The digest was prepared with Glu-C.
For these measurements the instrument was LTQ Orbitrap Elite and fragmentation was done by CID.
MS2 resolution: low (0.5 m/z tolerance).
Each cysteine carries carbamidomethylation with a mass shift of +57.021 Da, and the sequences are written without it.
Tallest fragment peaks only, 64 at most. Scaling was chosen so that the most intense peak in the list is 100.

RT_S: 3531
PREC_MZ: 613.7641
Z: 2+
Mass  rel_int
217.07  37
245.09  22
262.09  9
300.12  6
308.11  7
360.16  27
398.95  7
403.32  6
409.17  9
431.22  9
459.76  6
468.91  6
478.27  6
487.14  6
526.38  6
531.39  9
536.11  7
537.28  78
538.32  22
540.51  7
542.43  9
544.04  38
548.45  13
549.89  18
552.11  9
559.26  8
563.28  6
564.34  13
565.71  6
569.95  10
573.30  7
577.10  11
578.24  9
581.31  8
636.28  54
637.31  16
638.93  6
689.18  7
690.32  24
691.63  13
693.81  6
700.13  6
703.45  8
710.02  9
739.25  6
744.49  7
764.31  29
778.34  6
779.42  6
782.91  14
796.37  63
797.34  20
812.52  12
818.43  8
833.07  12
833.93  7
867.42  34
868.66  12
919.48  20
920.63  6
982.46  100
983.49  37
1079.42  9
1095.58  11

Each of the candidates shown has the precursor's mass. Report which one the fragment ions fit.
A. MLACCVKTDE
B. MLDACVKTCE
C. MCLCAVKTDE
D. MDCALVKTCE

Candidate B, MLDACVKTCE.

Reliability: high
Peaks accounted for:
| m/z | ion |
|---|---|
| 982.46 | y8 |
| 537.28 | y4 |
| 796.37 | y6 |
| 636.28 | y5 |
| 983.49 | y8 isotope |
| 217.07 | a2 |
| 867.42 | y7 |
| 360.16 | b3 |
| 690.32 | b6 |
| 538.32 | y4 isotope |
| 245.09 | b2 |
| 797.34 | y6 isotope |
| 919.48 | b8 |
| 637.31 | y5 isotope |
| 548.45 | y9++ |
| 1095.58 | y9 |
| 431.22 | b4 |
| 409.17 | y3 |
| 1079.42 | b9 |
| 818.43 | b7 |
| 573.30 | b5-H2O |
| 398.95 | y6++ |
| 308.11 | y2 |
| 403.32 | a4 |
| 779.42 | y6-NH3 |
| 920.63 | b8 isotope |
| 778.34 | y6-H2O |
| 563.28 | a5 |